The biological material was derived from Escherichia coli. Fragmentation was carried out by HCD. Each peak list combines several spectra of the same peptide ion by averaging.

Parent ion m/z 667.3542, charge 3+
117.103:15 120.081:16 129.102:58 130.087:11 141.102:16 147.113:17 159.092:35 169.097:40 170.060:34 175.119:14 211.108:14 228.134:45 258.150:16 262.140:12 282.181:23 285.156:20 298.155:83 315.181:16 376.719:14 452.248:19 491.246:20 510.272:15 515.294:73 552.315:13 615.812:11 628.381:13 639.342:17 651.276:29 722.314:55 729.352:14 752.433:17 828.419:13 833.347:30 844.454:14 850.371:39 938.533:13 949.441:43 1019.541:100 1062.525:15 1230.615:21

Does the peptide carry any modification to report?
Yes, it is modified: carbamidomethylation on C15.

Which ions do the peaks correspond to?
147.113 -> y1+, 262.140 -> y2+, 491.246 -> y4+, 651.276 -> y5+, 722.314 -> y6+, 850.371 -> y7+, 949.441 -> y8+, 1062.525 -> y9+, 1230.615 -> y11+, 615.812 -> y11++, 228.134 -> b2+, 285.156 -> b3+, 938.533 -> b10+, 129.102 -> y1-H2O+, 130.087 -> y1-NH3+, 833.347 -> y7-NH3+, 211.108 -> b2-NH3+, 452.248 -> b5-NH3+, 552.315 -> b6-H2O+, 752.433 -> b8-H2O+, 141.102 -> PA-CO internal, 169.097 -> PA internal, 282.181 -> PAI internal

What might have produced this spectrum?
VQGIATVTPAIVQAC(+57.02)TQDK
Reliability: near certain, 99%

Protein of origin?
Acid stress chaperone HdeA (hdeA, P0AES9), residues 73 to 91.

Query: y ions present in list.
y1, y2, y4, y5, y6, y7, y8, y9 and y11.